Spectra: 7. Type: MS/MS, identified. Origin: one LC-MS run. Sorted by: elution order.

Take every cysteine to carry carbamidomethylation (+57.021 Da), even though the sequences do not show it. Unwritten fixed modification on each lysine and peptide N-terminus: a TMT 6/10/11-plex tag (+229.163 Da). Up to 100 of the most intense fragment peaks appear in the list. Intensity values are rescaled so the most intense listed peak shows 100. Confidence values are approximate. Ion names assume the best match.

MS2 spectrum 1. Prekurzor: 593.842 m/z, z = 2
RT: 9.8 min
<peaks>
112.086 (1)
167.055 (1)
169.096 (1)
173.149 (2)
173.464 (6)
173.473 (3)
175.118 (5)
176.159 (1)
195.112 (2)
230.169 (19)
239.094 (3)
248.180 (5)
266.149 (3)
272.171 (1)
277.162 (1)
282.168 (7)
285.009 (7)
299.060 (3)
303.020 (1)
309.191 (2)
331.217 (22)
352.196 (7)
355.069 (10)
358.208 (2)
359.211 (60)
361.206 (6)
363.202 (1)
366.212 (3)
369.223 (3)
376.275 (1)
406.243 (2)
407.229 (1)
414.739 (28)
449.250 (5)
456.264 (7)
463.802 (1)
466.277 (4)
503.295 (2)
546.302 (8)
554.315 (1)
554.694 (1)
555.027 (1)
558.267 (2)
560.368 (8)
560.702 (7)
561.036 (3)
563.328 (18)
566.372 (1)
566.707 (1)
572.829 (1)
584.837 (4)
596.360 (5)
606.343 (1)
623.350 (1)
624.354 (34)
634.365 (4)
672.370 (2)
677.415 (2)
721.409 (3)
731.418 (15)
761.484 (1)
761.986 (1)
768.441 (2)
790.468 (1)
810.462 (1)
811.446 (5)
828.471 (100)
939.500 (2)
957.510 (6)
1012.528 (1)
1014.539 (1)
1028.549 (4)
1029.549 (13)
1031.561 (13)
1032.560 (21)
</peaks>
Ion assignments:
  112.086 imm. R-17
  169.096 internal-PA
  175.118 y1
  195.112 internal-PP
  230.169 intact tag
  266.149 internal-PPA
  272.171 y2
  282.168 y5^2
  331.217 a1
  352.196 y3-17
  359.211 b1
  363.202 internal-PPAP
  366.212 y7^2
  369.223 y3
  414.739 y8^2
  449.250 y4-17
  456.264 b2
  466.277 y4
  546.302 y5-17
  563.328 y5
  584.837 precursor-18^2
  596.360 a4
  606.343 b4-18
  624.354 b4
  634.365 y6
  721.409 b5
  731.418 y7
  811.446 y8-17
  828.471 y8
Top hit: EPPAPPPPR
Posterior probability: 0.99
Theoretical neutral mass: 1185.6709 Da | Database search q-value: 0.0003

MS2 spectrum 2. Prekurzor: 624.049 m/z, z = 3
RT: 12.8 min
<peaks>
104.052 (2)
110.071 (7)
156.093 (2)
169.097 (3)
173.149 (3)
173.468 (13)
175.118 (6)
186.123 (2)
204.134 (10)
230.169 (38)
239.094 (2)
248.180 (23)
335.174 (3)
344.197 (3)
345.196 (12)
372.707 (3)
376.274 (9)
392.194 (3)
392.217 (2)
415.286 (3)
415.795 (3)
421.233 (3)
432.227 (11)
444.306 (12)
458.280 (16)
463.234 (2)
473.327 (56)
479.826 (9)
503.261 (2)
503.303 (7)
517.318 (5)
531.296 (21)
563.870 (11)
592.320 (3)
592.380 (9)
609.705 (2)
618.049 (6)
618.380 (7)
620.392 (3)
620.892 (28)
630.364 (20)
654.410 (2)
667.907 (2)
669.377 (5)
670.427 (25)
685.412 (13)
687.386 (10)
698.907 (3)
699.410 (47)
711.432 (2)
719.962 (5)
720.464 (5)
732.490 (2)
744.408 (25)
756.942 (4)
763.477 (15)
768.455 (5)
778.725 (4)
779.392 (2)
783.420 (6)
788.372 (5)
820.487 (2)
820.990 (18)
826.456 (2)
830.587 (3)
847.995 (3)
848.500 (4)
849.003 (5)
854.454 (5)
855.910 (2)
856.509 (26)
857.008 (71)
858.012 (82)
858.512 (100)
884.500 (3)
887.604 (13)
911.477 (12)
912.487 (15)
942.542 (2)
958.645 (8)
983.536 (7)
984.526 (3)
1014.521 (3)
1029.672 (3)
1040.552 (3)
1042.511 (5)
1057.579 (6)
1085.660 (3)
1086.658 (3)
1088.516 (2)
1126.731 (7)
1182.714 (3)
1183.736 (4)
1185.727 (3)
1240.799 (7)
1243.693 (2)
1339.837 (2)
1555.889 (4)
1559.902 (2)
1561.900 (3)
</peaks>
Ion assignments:
  169.097 internal-PA
  230.169 intact tag
  345.196 b1
  376.274 y1
  415.286 internal-GK
  415.795 y3^2
  432.227 b2
  444.306 y4^2
  473.327 y2
  479.826 y5^2
  503.303 a3
  531.296 b3
  563.870 y7^2
  592.380 y8^2
  618.049 precursor-18^3
  618.380 precursor-17^3
  620.892 y9^2
  630.364 b4
  654.410 internal-PAAGK
  669.377 b5-18
  670.427 y10^2
  687.386 b5
  699.410 b11^2
  719.962 y11^2
  720.464 y11^2 isotope
  744.408 b6
  763.477 y12^2
  830.587 y3
  884.500 a8
  887.604 y4
  912.487 b8
  958.645 y5
  983.536 b9
  1029.672 y6
  1040.552 b10
  1126.731 y7
  1339.837 y10
Top hit: DSVVGGPAAGKPK
Posterior probability: 0.99
Theoretical neutral mass: 1869.1292 Da | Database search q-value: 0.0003

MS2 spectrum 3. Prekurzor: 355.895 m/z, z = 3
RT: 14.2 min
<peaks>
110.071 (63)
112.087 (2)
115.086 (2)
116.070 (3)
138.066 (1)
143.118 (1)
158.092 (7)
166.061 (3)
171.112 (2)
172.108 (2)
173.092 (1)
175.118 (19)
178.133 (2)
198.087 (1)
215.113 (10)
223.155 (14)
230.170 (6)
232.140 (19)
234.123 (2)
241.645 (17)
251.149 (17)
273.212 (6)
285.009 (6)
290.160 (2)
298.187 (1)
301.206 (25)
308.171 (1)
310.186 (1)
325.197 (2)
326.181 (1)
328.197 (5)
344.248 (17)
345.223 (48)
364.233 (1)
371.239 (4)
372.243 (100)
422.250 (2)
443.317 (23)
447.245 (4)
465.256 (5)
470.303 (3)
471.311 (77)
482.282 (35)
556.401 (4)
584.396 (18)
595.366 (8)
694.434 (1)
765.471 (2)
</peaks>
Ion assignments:
  110.071 imm. H
  112.087 imm. R-17
  143.118 internal-AV-28
  158.092 y1-17
  171.112 internal-AV
  175.118 y1
  215.113 y2-17
  223.155 internal-IH-28
  230.170 intact tag
  232.140 y2
  241.645 y4^2
  251.149 internal-IH
  273.212 a1
  298.187 y5^2
  301.206 b1
  308.171 internal-HLG
  328.197 y3-17
  344.248 a2
  345.223 y3
  364.233 internal-IHL
  372.243 b2
  443.317 a3
  465.256 y4-17
  471.311 b3
  482.282 y4
  556.401 a4
  584.396 b4
  595.366 y5
  694.434 y6
  765.471 y7
Top hit: AAVIHLGR
Posterior probability: 0.99
Theoretical neutral mass: 1064.6658 Da | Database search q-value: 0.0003

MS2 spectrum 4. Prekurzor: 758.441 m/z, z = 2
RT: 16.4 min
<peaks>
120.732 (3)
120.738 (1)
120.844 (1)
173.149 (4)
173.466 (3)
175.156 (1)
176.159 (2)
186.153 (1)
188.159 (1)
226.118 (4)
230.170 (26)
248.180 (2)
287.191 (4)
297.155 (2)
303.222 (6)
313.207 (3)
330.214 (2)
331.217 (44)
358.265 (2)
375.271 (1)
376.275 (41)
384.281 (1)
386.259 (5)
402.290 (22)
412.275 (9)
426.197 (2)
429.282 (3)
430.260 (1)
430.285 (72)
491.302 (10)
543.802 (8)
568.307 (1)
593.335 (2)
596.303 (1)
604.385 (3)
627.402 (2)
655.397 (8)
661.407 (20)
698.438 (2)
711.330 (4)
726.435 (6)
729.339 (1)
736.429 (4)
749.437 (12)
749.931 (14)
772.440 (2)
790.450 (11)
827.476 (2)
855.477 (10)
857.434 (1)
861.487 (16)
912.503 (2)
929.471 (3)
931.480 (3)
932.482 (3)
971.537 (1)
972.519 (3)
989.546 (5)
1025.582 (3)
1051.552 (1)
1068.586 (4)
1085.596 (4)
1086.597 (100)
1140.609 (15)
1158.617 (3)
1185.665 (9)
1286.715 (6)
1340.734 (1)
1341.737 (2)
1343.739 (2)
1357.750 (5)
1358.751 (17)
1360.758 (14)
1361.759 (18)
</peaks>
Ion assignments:
  226.118 internal-PQ
  230.170 intact tag
  297.155 internal-PQA
  303.222 a1
  331.217 b1
  358.265 y1-18
  376.275 y1
  402.290 a2
  412.275 b2-18
  426.197 internal-PQAE
  430.285 b2
  491.302 y2
  543.802 y8^2
  593.335 y9^2
  596.303 internal-PQAEGL
  604.385 y3
  627.402 a4
  655.397 b4
  661.407 y4
  698.438 a5
  726.435 b5
  749.437 precursor-18^2
  749.931 precursor-17^2
  772.440 y5-18
  790.450 y5
  827.476 a6
  855.477 b6
  861.487 y6
  912.503 b7
  971.537 y7-18
  972.519 y7-17
  989.546 y7
  1025.582 b8
  1068.586 y8-18
  1086.597 y8
  1140.609 b9
  1185.665 y9
Top hit: TVPQAEGLDK
Posterior probability: 0.99
Theoretical neutral mass: 1514.8710 Da | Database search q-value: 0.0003

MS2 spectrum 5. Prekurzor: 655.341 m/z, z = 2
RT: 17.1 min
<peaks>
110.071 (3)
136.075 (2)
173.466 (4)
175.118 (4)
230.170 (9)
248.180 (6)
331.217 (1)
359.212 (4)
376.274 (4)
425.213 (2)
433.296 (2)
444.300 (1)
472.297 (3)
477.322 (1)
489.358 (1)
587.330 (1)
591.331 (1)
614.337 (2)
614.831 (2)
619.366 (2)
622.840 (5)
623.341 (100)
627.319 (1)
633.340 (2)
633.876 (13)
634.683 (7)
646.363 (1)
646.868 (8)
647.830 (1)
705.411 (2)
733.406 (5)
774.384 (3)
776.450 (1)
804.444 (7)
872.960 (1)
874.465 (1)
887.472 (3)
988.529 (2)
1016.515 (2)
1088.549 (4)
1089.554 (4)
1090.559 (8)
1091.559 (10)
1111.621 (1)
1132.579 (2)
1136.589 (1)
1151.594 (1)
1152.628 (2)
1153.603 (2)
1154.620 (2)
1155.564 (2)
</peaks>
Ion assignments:
  175.118 y1
  230.170 intact tag
  331.217 a1
  359.212 b1
  444.300 a2
  472.297 b2
  619.366 b3
  623.341 precursor-64^2
  627.319 y6-64
  705.411 a4
  733.406 b4
  774.384 y7-64
  776.450 a5
  804.444 b5
  887.472 y8-64
  988.529 b7
Top hit: EIFNAPSM(+15.99)R
Posterior probability: 0.90
Theoretical neutral mass: 1308.6699 Da | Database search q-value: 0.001

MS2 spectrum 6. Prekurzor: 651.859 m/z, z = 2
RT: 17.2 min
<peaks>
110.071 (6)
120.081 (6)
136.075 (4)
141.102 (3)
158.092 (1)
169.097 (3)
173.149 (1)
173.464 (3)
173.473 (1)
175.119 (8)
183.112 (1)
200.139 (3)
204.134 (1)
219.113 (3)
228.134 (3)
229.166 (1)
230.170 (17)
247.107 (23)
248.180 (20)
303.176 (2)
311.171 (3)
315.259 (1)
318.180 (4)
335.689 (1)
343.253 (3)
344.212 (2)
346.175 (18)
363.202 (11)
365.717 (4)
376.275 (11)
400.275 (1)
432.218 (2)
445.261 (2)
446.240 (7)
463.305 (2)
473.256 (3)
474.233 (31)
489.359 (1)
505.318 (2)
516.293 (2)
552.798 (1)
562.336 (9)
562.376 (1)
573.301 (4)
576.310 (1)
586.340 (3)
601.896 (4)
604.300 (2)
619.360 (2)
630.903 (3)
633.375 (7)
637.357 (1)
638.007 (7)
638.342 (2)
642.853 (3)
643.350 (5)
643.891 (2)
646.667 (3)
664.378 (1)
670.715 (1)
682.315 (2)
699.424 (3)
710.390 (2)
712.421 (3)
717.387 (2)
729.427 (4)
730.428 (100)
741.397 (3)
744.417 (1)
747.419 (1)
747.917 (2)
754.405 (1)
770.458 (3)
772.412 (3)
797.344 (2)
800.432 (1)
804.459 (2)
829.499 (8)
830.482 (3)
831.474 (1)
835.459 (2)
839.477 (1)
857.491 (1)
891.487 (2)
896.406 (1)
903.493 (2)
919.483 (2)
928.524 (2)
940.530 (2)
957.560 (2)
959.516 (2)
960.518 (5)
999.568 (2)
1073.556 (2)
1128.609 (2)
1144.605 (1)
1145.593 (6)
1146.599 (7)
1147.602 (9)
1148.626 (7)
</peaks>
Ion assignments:
  158.092 y1-17
  175.119 y1
  230.170 intact tag
  344.212 b1
  445.261 a2
  446.240 y4
  473.256 b2
  586.340 b3
  604.300 y6
  642.853 precursor-18^2
  643.350 precursor-17^2
  699.424 b4
  717.387 y7
  770.458 b5
  829.499 a6
  830.482 y8
  839.477 b6-18
  857.491 b6
  928.524 b7
  959.516 y9
  999.568 b8
  1128.609 b9
Top hit: NELLASAAER
Posterior probability: 0.90
Theoretical neutral mass: 1301.7142 Da | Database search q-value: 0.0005

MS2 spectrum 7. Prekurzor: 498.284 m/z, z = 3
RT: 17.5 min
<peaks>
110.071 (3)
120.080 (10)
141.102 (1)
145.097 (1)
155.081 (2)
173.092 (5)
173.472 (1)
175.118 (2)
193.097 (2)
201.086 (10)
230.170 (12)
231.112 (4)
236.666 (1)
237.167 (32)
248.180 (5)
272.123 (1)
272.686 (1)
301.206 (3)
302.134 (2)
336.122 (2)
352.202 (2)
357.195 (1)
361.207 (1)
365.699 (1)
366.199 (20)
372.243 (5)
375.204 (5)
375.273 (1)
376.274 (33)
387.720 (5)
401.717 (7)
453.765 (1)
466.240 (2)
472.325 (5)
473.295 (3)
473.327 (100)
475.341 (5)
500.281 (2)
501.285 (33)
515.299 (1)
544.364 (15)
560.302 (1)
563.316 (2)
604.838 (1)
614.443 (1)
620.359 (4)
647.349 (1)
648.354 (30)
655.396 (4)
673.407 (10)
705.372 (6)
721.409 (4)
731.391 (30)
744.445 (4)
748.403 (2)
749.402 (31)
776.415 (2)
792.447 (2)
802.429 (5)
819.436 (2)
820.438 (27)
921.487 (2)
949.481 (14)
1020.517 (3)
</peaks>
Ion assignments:
  120.080 imm. F
  145.097 internal-TA-28
  155.081 internal-TA-18
  173.092 internal-TA
  201.086 internal-AE
  230.170 intact tag
  237.167 y2^2
  272.123 internal-AEA
  272.686 y3^2
  301.206 b1
  302.134 internal-TAE
  372.243 b2
  376.274 y1
  473.295 a3
  473.327 y2
  501.285 b3
  544.364 y3
  620.359 a4
  648.354 b4
  655.396 y4-18
  673.407 y4
  721.409 a5
  731.391 b5-18
  744.445 y5
  749.402 b5
  792.447 a6
  802.429 b6-18
  820.438 b6
  921.487 a7
  949.481 b7
  1020.517 b8
Top hit: AAEFTAEAPK
Posterior probability: 0.99
Theoretical neutral mass: 1491.8339 Da | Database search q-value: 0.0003

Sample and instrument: The sample under study is from Thermochaetoides thermophila. Sample conditions: strain: CGMCC 3.17990; material: mycelium; medium: CCM medium; time: 3 days growth; temperature: 30, 50 and 55 °C mixed in one TMT set; fraction: 12. Cleaved with trypsin. Spectra from Q Exactive Plus, fragmentation method HCD.